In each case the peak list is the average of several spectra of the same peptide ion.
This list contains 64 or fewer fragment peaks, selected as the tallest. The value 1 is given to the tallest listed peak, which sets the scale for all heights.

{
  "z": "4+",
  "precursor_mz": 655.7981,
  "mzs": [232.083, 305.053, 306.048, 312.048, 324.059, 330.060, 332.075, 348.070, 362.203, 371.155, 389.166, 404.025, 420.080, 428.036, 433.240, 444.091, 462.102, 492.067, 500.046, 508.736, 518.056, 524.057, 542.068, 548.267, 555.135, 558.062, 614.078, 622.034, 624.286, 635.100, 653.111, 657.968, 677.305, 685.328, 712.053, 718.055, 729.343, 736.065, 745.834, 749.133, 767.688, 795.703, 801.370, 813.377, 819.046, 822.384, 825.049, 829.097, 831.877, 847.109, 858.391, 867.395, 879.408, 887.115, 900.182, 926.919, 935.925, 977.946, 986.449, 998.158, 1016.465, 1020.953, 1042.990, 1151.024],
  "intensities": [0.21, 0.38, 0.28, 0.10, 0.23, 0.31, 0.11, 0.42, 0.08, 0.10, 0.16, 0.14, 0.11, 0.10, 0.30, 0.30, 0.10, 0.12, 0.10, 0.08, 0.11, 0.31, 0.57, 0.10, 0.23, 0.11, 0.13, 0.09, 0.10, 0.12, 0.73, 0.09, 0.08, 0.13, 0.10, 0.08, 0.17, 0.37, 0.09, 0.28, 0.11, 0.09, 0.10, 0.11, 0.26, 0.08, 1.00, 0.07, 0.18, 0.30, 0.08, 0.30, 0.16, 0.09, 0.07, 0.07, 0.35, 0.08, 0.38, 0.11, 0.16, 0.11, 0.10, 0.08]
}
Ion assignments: 362.203 -> y_4, 433.240 -> y_5, 548.267 -> y_6, 685.328 -> y_7, 822.384 -> y_8, 879.408 -> y_9, 1016.465 -> y_10, 508.736 -> y_10++, 677.305 -> y_13++, 745.834 -> y_14++, 831.877 -> y_16++, 867.395 -> y_17++, 935.925 -> y_18++, 624.286 -> y_18+++, 986.449 -> y_19++, 657.968 -> y_19+++, 1042.990 -> y_20++, 729.343 -> y_21+++, 1151.024 -> y_22++, 767.688 -> y_22+++, 801.370 -> y_23+++, 825.049 -> y_24+++, 858.391 -> y_17-H2O++, 926.919 -> y_18-H2O++, 371.155 -> b_4-CH4SO, 389.166 -> int. ATDT
Sequences that fit:
- M[Oxidation]ATDTLTHATAHAHEHGHHDAGGTK (confidence 0.99)
Modifications: oxidation on M1
Elemental formula: C107H162N38O38S
Cleavages seen: 18 of 24
Taxon: Escherichia coli
Stretches of unproven order: T10-A11, A13-E15, G22-K25

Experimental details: In terms of species, the sample is from Escherichia coli. Fragmentation technique: HCD.